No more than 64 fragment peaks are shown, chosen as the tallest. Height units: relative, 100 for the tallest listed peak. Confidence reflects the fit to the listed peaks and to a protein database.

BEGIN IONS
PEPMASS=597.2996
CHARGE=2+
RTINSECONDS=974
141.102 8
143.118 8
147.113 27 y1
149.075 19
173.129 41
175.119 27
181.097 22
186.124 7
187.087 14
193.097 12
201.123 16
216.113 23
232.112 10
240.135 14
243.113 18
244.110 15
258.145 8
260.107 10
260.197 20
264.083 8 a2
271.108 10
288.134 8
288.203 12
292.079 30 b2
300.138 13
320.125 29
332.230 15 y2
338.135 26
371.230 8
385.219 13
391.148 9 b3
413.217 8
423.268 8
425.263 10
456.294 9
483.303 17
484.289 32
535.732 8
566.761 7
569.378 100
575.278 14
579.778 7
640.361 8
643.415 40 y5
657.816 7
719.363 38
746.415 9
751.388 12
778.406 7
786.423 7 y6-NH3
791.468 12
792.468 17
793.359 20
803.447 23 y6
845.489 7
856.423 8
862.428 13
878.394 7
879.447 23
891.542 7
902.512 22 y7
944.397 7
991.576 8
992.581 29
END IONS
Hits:
1) MC[+57.0215]VC[+57.0215]PTLK[+57.0215]K [fairly high]
PTMs: carbamidomethylation on C2, carbamidomethylation on C4 and carbamidomethylation on K8
Theoretical neutral mass: 1192.5767 Da
Explained intensity: 17%
Bonds covered: 5 of 8
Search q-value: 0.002
Protein's organism: Arabidopsis thaliana
Observed mass: 1192.585 Da
Order not shown by the fragments: M1-C2, P5-L7

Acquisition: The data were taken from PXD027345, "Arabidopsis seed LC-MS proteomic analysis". Derived from Arabidopsis thaliana. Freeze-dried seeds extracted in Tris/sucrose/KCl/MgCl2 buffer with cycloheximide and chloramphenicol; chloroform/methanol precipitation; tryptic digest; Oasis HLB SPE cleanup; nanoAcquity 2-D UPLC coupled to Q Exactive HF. Digest: trypsin. Fragmentation: HCD; instrument: Q Exactive HF.